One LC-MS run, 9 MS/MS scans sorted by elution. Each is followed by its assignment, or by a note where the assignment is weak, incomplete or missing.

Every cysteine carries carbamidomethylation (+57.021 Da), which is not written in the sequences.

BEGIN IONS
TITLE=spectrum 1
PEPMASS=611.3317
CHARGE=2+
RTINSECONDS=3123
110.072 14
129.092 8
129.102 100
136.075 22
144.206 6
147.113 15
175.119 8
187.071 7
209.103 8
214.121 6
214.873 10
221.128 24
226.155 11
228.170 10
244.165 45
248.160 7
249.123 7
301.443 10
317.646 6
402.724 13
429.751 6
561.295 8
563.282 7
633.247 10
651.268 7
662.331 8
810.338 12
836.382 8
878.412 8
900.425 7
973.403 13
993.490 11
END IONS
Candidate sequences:
1. VKGDYDVTVPK isolated at M+1 (99%)
Marked peaks: 147.113 -> y1; 244.165 -> y2; 993.490 -> y9; 561.295 -> y10++; 228.170 -> b2; 563.282 -> b5; 129.102 -> y1-H2O; 226.155 -> y2-H2O; 136.075 -> immonium Y

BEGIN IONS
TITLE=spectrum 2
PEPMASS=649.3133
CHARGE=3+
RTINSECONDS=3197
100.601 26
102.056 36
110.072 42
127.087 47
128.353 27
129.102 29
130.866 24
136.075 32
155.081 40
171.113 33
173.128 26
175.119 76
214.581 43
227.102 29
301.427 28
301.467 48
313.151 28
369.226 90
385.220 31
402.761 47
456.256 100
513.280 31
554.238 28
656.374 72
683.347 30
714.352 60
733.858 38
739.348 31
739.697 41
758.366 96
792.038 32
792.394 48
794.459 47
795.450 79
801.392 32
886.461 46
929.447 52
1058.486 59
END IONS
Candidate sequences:
1. RIDQSNSQETESLSPPR isolated at M+2 (85%)
2. other (15%)
Marked peaks: 175.119 -> y1; 369.226 -> y3; 456.256 -> y4; 656.374 -> y6; 886.461 -> y8; 385.220 -> b3; 513.280 -> b4; 714.352 -> b6; 801.392 -> b7; 929.447 -> b8; 1058.486 -> b9; 127.087 -> b2-NH3++; 102.056 -> immonium E

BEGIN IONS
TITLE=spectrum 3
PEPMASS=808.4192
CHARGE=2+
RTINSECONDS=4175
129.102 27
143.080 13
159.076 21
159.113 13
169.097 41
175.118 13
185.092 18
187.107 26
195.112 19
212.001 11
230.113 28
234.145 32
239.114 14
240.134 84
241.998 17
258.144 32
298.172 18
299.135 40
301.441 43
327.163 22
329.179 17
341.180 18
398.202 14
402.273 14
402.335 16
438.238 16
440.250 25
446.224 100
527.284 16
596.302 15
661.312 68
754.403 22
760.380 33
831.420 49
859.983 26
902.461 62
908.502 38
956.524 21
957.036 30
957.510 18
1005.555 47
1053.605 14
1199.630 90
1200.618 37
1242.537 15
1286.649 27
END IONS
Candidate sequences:
1. VSAASPSLAAVSQPDSK isolated at M+1 (99%)
Marked peaks: 234.145 -> y2; 446.224 -> y4; 661.312 -> y6; 760.380 -> y7; 831.420 -> y8; 902.461 -> y9; 1199.630 -> y12; 1286.649 -> y13; 187.107 -> b2; 258.144 -> b3; 329.179 -> b4; 129.102 -> y1-H2O; 169.097 -> b2-H2O; 240.134 -> b3-H2O; 398.202 -> b5-H2O; 159.113 -> a2; 143.080 -> int(AA); 159.076 -> int(SA); 185.092 -> int(SP); 230.113 -> int(SAA); 327.163 -> int(AASP); 440.250 -> int(PSLAA)

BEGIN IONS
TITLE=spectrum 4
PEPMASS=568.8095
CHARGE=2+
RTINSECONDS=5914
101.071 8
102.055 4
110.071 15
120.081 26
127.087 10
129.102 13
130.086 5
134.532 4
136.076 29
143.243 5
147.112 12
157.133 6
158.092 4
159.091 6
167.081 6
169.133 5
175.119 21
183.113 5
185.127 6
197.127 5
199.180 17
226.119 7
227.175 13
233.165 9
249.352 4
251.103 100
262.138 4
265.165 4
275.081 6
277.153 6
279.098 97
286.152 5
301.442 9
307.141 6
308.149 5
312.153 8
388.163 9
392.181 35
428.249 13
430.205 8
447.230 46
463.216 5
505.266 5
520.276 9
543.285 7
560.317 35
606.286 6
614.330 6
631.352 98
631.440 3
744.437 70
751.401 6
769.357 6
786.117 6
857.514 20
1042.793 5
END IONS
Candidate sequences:
1. DYLIALGSQR isolated at M+1 (99%)
Marked peaks: 175.119 -> y1; 447.230 -> y4; 560.317 -> y5; 631.352 -> y6; 744.437 -> y7; 857.514 -> y8; 279.098 -> b2; 392.181 -> b3; 505.266 -> b4; 158.092 -> y1-NH3; 286.152 -> y2-NH3; 430.205 -> y4-NH3; 543.285 -> y5-NH3; 614.330 -> y6-NH3; 251.103 -> a2; 157.133 -> int(IA-CO); 185.127 -> int(IA); 199.180 -> int(LI-CO); 227.175 -> int(LI); 277.153 -> int(YL); 101.071 -> immonium Q; 136.076 -> immonium Y

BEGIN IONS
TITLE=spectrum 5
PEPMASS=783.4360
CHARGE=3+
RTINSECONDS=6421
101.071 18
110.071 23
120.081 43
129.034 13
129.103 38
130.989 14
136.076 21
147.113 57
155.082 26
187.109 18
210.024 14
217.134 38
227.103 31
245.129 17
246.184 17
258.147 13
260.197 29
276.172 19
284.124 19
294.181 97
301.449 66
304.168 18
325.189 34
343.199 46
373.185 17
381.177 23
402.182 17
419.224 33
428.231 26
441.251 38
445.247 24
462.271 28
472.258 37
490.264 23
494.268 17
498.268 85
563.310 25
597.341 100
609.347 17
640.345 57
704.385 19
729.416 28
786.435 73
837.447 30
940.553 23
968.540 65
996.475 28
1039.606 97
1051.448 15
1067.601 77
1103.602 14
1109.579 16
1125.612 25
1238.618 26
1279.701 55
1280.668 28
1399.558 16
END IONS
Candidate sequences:
1. VRLPCQTLVPGPELGPTAAELK isolated at M+2 (90%)
Marked peaks: 147.113 -> y1; 260.197 -> y2; 729.416 -> y7; 786.435 -> y8; 1125.612 -> y11; 563.310 -> y11++; 1279.701 -> y13; 640.345 -> y13++; 428.231 -> b7++; 968.540 -> b8; 1067.601 -> b9; 129.103 -> y1-H2O; 441.251 -> y9-H2O++; 120.081 -> b2-NH3++; 837.447 -> b7-H2O; 419.224 -> b7-H2O++; 1039.606 -> a9; 284.124 -> int(GPE); 325.189 -> int(QTL-H2O); 343.199 -> int(QTL); 381.177 -> int(PGPE); 101.071 -> immonium Q

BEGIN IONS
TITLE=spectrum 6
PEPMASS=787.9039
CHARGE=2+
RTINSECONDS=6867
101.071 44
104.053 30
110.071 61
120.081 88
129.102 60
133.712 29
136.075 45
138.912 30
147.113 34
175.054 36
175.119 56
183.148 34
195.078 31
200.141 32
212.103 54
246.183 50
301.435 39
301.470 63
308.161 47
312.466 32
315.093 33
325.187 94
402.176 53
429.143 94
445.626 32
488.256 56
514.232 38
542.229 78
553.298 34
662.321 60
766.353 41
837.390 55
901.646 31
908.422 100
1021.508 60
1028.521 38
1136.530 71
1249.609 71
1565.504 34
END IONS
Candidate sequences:
1. NPLLDLAAYDQQGR isolated at M+1 (99%)
Marked peaks: 175.119 -> y1; 488.256 -> y4; 766.353 -> y6; 837.390 -> y7; 908.422 -> y8; 1021.508 -> y9; 1136.530 -> y10; 1249.609 -> y11; 212.103 -> b2; 325.187 -> b3; 553.298 -> b5; 195.078 -> b2-NH3; 308.161 -> b3-NH3; 101.071 -> immonium Q; 136.075 -> immonium Y

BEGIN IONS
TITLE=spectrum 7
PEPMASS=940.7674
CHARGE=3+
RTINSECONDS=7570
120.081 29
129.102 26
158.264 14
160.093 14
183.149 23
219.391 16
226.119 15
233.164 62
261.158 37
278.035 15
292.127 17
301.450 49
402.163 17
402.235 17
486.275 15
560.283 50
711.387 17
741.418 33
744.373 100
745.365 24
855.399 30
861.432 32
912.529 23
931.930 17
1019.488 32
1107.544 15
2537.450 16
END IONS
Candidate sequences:
1. FIIDGWHEM(ox)DSQNPLFQPSPAMNK isolated at M+2 (20%)
2. FIIDGWHEM(ox)DSQN(deam)PLFQPSPAMNK isolated at M+1 (15%)
3. FIIDGWHEMDSQNP(ox)LFQPSPAMNK isolated at M+2 (10%)
4. FIIDGWHEM(ox)DSQ(deam)NPLFQPSPAMNK isolated at M+1 (5%)
5. other (50%)
Marked peaks, taking the likeliest candidate: 560.283 -> y5; 744.373 -> y7; 1019.488 -> y9; 261.158 -> b2; 129.102 -> y1-H2O; 855.399 -> y8-NH3; 233.164 -> a2; 226.119 -> int(QP); 120.081 -> immonium F

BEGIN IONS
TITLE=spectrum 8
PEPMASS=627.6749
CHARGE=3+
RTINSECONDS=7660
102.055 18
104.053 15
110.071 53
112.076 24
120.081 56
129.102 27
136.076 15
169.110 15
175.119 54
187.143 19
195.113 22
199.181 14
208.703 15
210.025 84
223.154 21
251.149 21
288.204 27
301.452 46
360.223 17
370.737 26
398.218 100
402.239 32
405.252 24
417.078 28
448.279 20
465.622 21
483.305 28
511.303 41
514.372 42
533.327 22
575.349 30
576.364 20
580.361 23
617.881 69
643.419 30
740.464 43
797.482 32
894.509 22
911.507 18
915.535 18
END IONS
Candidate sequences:
1. FLHIPTMENGPELILR isolated at M+1 (98%)
Marked peaks: 175.119 -> y1; 288.204 -> y2; 514.372 -> y4; 643.419 -> y5; 740.464 -> y6; 370.737 -> y6++; 797.482 -> y7; 398.218 -> b3; 511.303 -> b4; 894.509 -> y8-NH3; 483.305 -> a4; 223.154 -> int(LH-CO); 251.149 -> int(LH); 102.055 -> immonium E; 104.053 -> immonium M; 110.071 -> immonium H; 120.081 -> immonium F

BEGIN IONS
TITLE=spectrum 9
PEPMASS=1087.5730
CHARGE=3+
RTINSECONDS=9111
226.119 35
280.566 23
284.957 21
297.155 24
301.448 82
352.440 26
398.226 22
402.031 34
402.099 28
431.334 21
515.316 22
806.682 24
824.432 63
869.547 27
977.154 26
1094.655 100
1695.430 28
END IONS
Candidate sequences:
1. FHILNQAPAQPSPDMFQLEPQLGALALSPK isolated at M+2 (60%)
2. other (40%)
Marked peaks: 515.316 -> y5; 869.547 -> y9; 1094.655 -> y11; 398.226 -> b3; 824.432 -> b7; 297.155 -> int(QAP)

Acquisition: Sample from Sus scrofa domesticus. Digest: trypsin. Mass spectrometer Q Exactive HF, fragmentation HCD.